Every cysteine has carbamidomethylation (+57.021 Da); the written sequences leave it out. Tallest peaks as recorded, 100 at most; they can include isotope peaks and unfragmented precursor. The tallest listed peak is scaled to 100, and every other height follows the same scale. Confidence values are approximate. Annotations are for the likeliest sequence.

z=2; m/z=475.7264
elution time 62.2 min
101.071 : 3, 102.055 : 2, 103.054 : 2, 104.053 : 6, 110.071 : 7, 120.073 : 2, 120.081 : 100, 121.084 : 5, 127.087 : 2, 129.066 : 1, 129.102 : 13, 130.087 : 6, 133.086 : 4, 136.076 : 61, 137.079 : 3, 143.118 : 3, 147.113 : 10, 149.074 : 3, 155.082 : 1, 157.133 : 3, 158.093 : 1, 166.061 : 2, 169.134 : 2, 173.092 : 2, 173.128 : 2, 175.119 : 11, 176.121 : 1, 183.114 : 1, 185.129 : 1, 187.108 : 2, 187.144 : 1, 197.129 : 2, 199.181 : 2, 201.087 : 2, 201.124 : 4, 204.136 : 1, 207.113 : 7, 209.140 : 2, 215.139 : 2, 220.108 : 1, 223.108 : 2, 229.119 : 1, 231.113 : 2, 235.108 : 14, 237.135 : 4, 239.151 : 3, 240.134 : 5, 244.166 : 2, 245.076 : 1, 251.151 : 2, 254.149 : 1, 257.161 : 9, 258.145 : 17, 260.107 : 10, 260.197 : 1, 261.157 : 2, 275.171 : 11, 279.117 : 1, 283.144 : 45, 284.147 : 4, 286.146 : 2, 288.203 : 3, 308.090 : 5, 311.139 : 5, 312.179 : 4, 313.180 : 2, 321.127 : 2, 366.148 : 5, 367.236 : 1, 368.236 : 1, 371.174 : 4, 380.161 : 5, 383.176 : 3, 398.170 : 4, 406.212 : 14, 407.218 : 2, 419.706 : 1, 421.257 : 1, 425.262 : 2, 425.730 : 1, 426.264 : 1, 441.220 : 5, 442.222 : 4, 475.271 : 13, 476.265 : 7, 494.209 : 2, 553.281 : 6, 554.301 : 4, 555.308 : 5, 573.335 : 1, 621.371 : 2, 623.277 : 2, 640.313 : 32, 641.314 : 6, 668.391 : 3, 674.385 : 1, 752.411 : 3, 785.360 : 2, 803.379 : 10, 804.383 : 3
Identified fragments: 147.113 y1+; 275.171 y2+; 406.212 y3+; 553.281 y4+; 640.313 y5+; 803.379 y6+; 311.139 b2+; 398.170 b3+; 129.102 y1-H2O+; 130.087 y1-NH3+; 257.161 y2-H2O+; 258.145 y2-NH3+; 785.360 y6-H2O+; 380.161 b3-H2O+; 283.144 a2+; 207.113 int(SF-CO); 235.108 int(SF); 260.107 int(MQ); 279.117 int(FM); 366.148 int(SFM); 494.209 int(SFMQ); 101.071 imm(Q); 104.053 imm(M); 120.081 imm(F); 136.076 imm(Y); 121.084 imm(F) 13C; 137.079 imm(Y) 13C; 284.147 a2+ 13C; 407.218 y3+ 13C; 641.314 y5+ 13C; 804.383 y6+ 13C
Putative IDs:
#1 FYSFMQK: 99%
Formula: C46H63N9O11S
Calculated mass: 949.4368 Da
Cleavages seen: 6 of 6
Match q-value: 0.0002
Organism: Homo sapiens
Order not fixed by the main ion series: none

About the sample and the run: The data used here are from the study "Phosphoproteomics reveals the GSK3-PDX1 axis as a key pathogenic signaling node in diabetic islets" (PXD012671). Organisms in this study: Homo sapiens and Mus musculus. The protease used was trypsin. The peptide ions were fragmented by HCD; the mass spectrometer was Q Exactive.